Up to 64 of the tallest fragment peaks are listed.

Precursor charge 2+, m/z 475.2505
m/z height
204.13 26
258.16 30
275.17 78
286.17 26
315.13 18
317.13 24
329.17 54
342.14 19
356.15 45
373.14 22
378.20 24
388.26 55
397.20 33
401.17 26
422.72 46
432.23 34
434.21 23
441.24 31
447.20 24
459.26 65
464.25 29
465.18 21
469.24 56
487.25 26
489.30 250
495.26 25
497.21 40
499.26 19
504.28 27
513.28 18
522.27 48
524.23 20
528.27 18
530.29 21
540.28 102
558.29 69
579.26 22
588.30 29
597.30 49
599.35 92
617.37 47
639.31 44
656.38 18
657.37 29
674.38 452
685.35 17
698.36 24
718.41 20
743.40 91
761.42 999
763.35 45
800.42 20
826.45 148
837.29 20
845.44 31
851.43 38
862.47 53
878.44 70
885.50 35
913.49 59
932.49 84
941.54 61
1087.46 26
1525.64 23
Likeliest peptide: STSGQTLAGK (99%)
Formula: C38H68N12O16 | Precursor mass error: -1.2 ppm | Explained intensity: 55% | Bonds covered: 8 of 9 | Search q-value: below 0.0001 | Neutral mass: 948.486 Da | Residues the ladder does not order: G9-K10
Peaks accounted for:
204.13 → y2
275.17 → y3
388.26 → y4
489.30 → y5
617.37 → y6
674.38 → y7
761.42 → y8
862.47 → y9
599.35 → y6-H2O
656.38 → y7-H2O
743.40 → y8-H2O
845.44 → y9-NH3
422.72 → y9-H2O²⁺
315.13 → b4-H2O

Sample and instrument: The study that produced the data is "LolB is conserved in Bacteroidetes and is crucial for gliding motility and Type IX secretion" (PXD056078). Source organism: Flavobacterium johnsoniae. The sample was digested using trypsin. The spectra were recorded on timsTOF Pro.